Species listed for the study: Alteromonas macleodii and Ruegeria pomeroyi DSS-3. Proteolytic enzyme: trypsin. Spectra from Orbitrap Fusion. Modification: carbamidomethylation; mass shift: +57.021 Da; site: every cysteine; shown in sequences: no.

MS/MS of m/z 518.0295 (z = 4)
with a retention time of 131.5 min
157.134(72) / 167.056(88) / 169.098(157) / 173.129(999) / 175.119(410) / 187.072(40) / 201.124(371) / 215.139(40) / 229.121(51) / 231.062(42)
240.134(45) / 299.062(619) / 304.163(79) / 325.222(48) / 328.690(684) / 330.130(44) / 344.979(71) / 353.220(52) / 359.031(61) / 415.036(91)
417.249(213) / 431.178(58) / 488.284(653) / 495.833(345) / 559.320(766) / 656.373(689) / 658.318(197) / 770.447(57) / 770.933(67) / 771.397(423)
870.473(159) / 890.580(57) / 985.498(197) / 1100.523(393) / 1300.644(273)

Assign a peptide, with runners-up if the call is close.
SLDDVLSRIDADLPAAIER - 0.90

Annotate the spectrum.
int PA (169.10), a2 (173.13), y1 (175.12), int DA (187.07), b2 (201.12), int LD (229.12), int DD (231.06), int PAA (240.13), y2 (304.16), y6²⁺ (328.69), int DDV (330.13), int LPAA (353.22), y3 (417.25), b4 (431.18), y4 (488.28), y5 (559.32), y6 (656.37), b12 (1300.64)

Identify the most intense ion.
The ion a2 accounts for m/z 173.129: the first 2 residues (SL), charge 1+, minus CO.

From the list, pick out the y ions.
y1, y2, y3, y4, y5 and y6.

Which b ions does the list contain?
b2, b4 and b12.